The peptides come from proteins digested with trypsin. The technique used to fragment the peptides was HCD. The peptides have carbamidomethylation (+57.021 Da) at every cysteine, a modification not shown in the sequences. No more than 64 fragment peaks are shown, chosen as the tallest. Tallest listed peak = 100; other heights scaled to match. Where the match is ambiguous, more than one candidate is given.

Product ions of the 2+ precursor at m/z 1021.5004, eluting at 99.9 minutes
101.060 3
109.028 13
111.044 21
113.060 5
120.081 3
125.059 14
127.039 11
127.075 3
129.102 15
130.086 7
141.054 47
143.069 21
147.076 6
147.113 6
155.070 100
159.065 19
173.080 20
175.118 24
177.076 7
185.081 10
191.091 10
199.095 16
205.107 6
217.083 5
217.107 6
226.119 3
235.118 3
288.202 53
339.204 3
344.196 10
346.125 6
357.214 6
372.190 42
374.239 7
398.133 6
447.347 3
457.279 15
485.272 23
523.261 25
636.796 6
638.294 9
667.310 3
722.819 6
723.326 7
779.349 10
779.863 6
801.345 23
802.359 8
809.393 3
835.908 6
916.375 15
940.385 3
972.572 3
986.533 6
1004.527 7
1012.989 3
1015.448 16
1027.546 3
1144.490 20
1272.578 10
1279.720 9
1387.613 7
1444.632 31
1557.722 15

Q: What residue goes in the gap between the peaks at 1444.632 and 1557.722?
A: The spacing of 113.090 matches leucine or isoleucine (L/I), whose residue mass is 113.084.

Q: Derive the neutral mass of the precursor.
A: 2040.986 Da, which is the difference m/z − 1.00728 multiplied by 2.

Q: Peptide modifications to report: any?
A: Yes, the following: cyclisation to pyroglutamate on the N-terminus.

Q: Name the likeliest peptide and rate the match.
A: [Gln->pyro-Glu]-QFIILGDKEVDYDSNFR (confidence 0.99)

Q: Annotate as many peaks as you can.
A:
ion	m/z
b3	372.190
y12	1444.632
y4	523.261
y1	175.118
y6	801.345
b4	485.272
y9	1144.490
y8	1015.448
y13	1557.722
a4	457.279
y7	916.375
y13 2+	779.349
a3	344.196
y10	1272.578
y5	638.294
y11	1387.613
y12 2+ isotope	723.326
y14 2+	835.908
y12 2+	722.819
internal-KEV	357.214
y10 2+	636.796
imm. F	120.081
b9	1027.546
precursor-NH3 2+	1012.989
internal-KEV-H2O	339.204